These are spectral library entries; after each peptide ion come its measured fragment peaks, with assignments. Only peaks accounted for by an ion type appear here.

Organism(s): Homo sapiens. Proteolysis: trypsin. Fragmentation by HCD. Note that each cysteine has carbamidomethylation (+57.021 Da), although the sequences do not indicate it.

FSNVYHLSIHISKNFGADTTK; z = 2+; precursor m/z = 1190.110
110.07(0.27) imm(H)
120.08(0.31) imm(F)
130.09(0.11) y1-NH3
147.11(0.15) y1
223.16(0.15) int. HL-CO
251.15(0.23) int. HL
349.15(0.12) b3
349.21(0.79) y3
592.30(0.63) y6
748.34(0.31) b6
844.40(0.19) b7-NH3
853.41(0.54) y8
861.42(1.00) b7
1068.53(0.68) y10
1181.12(0.46) prec-H2O++
1181.60(0.91) y11
1311.71(0.26) b11
1318.68(0.70) y12
1518.79(0.60) y14
Confidence in the match: 99%

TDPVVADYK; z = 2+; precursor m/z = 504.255
129.10(0.38) y1-H2O
130.09(0.13) y1-NH3
136.08(0.11) imm(Y)
147.11(0.23) y1
169.13(0.61) int. PV-CO
189.09(0.37) a2
197.13(0.49) int. PV
217.08(0.42) b2
296.20(0.13) int. PVV
310.18(1.00) y2
385.21(0.12) int. VVAD
396.22(0.21) y7++
425.21(0.11) y3
482.26(0.51) int. PVVAD
496.24(0.22) y4
595.31(0.83) y5
694.38(0.30) y6
791.43(0.96) y7
Confidence in the match: 99%

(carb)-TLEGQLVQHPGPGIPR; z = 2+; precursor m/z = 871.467
240.13(0.12) b2-H2O
258.14(0.04) b2
272.17(0.21) y2
315.13(0.06) int. EGQ
387.19(0.16) b3
428.21(0.05) int. LEGQ
444.21(0.08) b4
539.33(0.09) y5
572.27(0.14) b5
585.84(0.05) y11++
596.35(0.08) y6
668.32(0.04) b6-NH3
678.38(0.14) y13++
685.35(0.26) b6
693.40(1.00) y7
742.90(0.08) y14++
784.42(0.10) b7
799.44(0.11) y15++
830.46(0.34) y8
862.47(0.05) prec-H2O++
862.96(0.41) prec-NH3++
941.49(0.06) y9-NH3
958.52(0.26) y9
1021.54(0.04) a9
1032.51(0.04) b9-NH3
1049.54(0.15) b9
1057.59(0.24) y10
1170.67(0.14) y11
1298.72(0.03) y12
1355.75(0.11) y13
1470.77(0.06) b14
1484.79(0.04) y14
Confidence in the match: 99%